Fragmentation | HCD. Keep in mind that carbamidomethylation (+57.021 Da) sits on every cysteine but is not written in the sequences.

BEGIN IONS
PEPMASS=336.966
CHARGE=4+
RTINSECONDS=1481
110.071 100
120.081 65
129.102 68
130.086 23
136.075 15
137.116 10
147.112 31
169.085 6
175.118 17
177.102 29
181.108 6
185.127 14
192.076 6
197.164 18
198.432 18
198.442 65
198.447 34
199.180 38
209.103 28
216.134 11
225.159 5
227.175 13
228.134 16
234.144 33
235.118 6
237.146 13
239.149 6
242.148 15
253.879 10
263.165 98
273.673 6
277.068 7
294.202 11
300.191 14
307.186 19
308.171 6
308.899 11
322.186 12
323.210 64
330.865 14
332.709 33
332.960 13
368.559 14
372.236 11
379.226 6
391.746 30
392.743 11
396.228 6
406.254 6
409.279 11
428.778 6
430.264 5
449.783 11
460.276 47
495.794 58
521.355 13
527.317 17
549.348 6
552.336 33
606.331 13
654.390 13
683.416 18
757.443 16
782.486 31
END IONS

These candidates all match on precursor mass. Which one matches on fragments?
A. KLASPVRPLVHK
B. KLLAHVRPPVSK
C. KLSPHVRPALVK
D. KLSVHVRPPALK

Choose B, KLLAHVRPPVSK. Matched ions (b and y): 4 for A, 14 for B, 4 for C and 5 for D.

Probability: 99%
Annotation:
110.071,immonium H
129.102,y1-H2O
323.210,b6-NH3++
495.794,y9++
460.276,y8++
199.180,LL-CO internal
332.709,precursor-NH3++++
234.144,y2
552.336,y10++
147.112,y1
782.486,y7
391.746,y7++
209.103,AH internal
130.086,y1-NH3
307.186,y8+++
683.416,y6
527.317,y5
185.127,LA internal
368.559,y10+++
330.865,y9+++
227.175,LL internal
332.960,precursor-NH3++++ isotope
322.186,LAH internal
216.134,y2-H2O
409.279,b4-NH3
449.783,b8-NH3++
181.108,AH-CO internal
308.171,AHV internal
406.254,y11+++
273.673,b5-NH3++
225.159,b2-NH3
430.264,y4